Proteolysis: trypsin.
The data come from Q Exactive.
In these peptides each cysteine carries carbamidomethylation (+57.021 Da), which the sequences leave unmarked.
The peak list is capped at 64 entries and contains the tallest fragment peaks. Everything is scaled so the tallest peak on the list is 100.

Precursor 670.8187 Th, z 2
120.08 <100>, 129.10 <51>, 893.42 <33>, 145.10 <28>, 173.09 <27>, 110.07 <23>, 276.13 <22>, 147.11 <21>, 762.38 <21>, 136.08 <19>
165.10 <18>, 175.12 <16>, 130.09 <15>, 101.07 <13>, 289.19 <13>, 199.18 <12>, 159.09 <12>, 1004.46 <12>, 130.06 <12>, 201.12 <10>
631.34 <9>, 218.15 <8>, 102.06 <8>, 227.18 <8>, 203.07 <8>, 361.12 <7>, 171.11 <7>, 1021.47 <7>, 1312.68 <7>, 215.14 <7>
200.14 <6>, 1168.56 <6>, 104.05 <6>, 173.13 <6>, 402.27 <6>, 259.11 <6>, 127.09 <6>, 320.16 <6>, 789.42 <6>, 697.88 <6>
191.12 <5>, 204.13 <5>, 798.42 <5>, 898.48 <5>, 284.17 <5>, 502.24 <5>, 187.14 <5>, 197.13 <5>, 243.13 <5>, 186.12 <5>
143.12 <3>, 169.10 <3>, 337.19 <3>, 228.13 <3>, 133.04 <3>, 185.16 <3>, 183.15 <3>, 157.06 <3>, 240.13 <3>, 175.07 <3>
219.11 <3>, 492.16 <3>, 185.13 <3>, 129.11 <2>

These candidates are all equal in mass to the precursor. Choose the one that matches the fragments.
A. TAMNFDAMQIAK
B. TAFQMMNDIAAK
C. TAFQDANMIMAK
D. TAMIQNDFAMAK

B, sequence TAFQMMNDIAAK. Matched b and y fragment ions: 4 for A, 11 for B, 7 for C and 4 for D.

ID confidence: near certain
Identified fragments: 101.07 = imm Q; 104.05 = imm M; 120.08 = imm F; 129.10 = y1-H2O+; 130.09 = y1-NH3+; 145.10 = a2+; 147.11 = y1+; 173.09 = b2+; 185.13 = int IA; 191.12 = int AF-CO; 200.14 = y2-H2O+; 201.12 = y2-NH3+; 218.15 = y2+; 219.11 = int AF; 276.13 = int FQ; 289.19 = y3+; 320.16 = b3+; 361.12 = int MND; 402.27 = y4+; 492.16 = int MMND; 502.24 = y9-H2O++; 631.34 = y6+; 762.38 = y7+; 893.42 = y8+; 1004.46 = y9-NH3+; 1021.47 = y9+; 1168.56 = y10+